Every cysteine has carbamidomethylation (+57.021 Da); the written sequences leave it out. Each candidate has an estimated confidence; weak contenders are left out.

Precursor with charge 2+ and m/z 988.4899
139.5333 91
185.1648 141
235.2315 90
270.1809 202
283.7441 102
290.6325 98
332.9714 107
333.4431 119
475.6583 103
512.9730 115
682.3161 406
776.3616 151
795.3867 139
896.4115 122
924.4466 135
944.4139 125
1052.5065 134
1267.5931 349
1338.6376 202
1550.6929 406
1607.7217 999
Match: VLGVGPDASQQEITSTW[+31.9898]R
Certainty: 85%
Other candidates: something else (prob. 15%)
Chemical formula: C84H134N24O31
Precursor error: +0.3 ppm
Explained intensity: 72%
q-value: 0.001
Observed mass: 1974.965 Da
Peak assignments:
185.1648	a2
270.1809	b3
682.3161	y5
795.3867	y6
924.4466	y7
1052.5065	y8
1267.5931	y10
1338.6376	y11
1550.6929	y13
1607.7217	y14

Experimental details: Species listed for the study: Spodoptera frugiperda and Trichoplusia ni. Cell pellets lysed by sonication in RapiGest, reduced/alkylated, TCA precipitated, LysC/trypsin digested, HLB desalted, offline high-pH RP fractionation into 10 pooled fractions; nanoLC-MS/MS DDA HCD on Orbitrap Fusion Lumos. Sample conditions: strain: High Five; material: cells; extract: tryptic peptides, high pH reversed-phase prefractionated; method: MaxQuant Andromeda peak list, HCD FTMS. Protease used: trypsin. Fragment m/z values are singly charged equivalents where a charge could be assigned, and as recorded otherwise.